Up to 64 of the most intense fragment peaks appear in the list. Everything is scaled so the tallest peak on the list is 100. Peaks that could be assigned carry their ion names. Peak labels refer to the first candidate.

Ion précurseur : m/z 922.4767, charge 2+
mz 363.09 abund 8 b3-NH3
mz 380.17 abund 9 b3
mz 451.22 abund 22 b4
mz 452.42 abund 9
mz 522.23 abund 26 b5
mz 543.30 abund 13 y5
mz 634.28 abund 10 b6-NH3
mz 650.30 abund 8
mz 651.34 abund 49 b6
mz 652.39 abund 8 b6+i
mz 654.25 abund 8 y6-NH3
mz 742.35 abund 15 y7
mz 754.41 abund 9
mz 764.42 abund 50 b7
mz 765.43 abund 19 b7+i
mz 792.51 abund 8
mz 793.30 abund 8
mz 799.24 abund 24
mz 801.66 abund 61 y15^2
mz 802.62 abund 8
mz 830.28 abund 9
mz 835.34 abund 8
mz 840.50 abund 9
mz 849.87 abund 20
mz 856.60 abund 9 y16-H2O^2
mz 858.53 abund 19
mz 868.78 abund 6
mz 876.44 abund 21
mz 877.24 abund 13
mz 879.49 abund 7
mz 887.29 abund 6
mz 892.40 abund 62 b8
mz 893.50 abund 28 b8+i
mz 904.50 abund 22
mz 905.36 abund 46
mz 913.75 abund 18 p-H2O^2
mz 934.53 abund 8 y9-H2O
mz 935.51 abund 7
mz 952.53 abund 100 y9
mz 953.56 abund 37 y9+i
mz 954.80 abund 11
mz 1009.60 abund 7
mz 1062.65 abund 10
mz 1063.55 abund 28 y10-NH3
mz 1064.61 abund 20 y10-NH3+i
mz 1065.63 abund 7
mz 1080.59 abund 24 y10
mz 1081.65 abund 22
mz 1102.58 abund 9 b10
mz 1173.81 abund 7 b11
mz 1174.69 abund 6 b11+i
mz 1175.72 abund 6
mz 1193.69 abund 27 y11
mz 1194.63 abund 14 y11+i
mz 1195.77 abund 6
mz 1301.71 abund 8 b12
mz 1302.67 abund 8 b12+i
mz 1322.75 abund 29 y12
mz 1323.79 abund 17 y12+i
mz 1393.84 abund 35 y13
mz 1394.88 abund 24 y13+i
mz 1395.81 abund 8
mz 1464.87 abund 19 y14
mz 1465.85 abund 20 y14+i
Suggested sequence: (+57.02)-GQHAAEIQPLAQSHATK (confidence 0.40) / GQH(+57.02)AAEIQPLAQSHATK (confidence 0.25)
These differ only in where the modification sits.

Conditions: This sample is of Mus musculus origin. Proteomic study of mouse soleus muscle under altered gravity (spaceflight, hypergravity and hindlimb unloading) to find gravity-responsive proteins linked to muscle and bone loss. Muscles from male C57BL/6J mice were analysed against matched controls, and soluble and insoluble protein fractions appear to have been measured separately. Digested with trypsin. MS2 spectra: CID, acquired on LTQ Orbitrap Elite. The fragment scans are low resolution (about ±0.5 m/z).